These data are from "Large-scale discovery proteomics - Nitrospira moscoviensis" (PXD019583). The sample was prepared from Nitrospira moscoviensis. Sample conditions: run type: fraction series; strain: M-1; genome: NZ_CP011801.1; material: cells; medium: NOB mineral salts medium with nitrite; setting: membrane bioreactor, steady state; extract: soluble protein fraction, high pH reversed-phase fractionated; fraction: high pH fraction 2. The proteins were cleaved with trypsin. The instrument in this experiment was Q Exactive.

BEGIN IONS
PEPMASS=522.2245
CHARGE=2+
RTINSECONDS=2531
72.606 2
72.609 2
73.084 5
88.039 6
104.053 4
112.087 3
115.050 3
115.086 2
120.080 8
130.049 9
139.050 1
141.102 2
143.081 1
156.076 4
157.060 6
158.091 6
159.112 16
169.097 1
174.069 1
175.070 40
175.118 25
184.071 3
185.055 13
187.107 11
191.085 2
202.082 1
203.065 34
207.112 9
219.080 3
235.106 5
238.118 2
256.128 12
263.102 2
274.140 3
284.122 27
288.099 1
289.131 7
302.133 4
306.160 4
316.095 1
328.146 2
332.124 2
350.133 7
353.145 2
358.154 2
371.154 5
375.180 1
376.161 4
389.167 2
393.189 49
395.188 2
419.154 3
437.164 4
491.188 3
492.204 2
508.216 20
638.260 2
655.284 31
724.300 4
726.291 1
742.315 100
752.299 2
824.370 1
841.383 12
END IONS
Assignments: a1 = 88.039, M immonium = 104.053, R-17 immonium = 112.087, F immonium = 120.080, y1-17 = 158.091, int SV-28 = 159.112, int SV-18 = 169.097, a2 = 175.070, y1 = 175.118, b2-18 = 185.055, int SV = 187.107, int SM-28 = 191.085, b2 = 203.065, int SF-28 = 207.112, int SM = 219.080, int SF = 235.106, int FD = 263.102, a3 = 274.140, b3-18 = 284.122, y2-17 = 289.131, b3 = 302.133, y2 = 306.160, y5^2 = 328.146, int SFD-18 = 332.124, int SFD = 350.133, b4-18 = 371.154, y3-18 = 375.180, y3-17 = 376.161, b4 = 389.167, y3 = 393.189, int SFDS = 437.164, y4-17 = 491.188, y4 = 508.216, y5-17 = 638.260, y5 = 655.284, y6-18 = 724.300, y6 = 742.315, y7 = 841.383
Sequences that fit: {"DSVSFDSMR": 0.99}
Calculated mass: 1042.4390 Da | Precursor mass error: -4.3 ppm | Matched intensity: 87% | Source protein: DNA-directed RNA polymerase subunit beta' (rpoC, A0A0K2G9J9) | Position in protein: 13-21 | Observed mass: 1042.434 Da